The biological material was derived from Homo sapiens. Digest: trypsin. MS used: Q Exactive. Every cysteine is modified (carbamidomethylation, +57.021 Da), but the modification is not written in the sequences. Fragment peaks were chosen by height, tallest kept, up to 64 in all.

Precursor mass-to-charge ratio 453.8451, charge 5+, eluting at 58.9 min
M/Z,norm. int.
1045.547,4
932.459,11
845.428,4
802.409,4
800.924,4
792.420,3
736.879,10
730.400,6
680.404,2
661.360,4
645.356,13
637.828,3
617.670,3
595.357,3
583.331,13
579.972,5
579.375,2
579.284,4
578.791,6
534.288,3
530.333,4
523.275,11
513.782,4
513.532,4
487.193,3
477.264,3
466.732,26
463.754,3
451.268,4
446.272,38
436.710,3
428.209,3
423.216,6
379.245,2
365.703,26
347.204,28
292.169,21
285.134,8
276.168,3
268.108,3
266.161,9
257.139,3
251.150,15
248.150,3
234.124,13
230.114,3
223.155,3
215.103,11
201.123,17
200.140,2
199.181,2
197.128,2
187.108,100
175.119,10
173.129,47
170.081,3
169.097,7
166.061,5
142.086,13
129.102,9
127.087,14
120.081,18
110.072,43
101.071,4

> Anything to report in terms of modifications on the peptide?
No modifications to list.

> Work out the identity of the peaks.
101.07 imm(Q)
110.07 imm(H)
120.08 imm(F)
173.13 int. SL-CO
175.12 y1
187.11 a2
201.12 int. SL
215.10 b2
223.16 int. LH-CO
230.11 int. TQ
251.15 int. LH
257.14 int. FH-CO
266.16 int. HK
276.17 y2
285.13 int. FH
292.17 y5++
347.20 y3
365.70 y6++
379.25 int. LHK
423.22 y7++
446.27 y4
451.27 int. SLLH
466.73 y8++
487.19 int. SDFH
523.28 y9++
534.29 y14+++
578.79 y10-NH3++
579.97 y15+++
583.33 y5
617.67 y16+++
637.83 y11++
730.40 y6
736.88 y13++
792.42 y14-NH3++
800.92 y14++
845.43 y7
932.46 y8
1045.55 y9

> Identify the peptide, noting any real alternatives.
DVSLLHKPTTQISDFHVATR
Match confidence: very strong, 99%

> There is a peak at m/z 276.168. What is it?
Ion: y2. m/z: 276.168. Corresponds to the last 2 residues (TR), charge 1+.

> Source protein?
Beta-galactosidase (lacZ, P00722, Escherichia coli), residues 212 to 231.

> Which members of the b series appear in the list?
b2.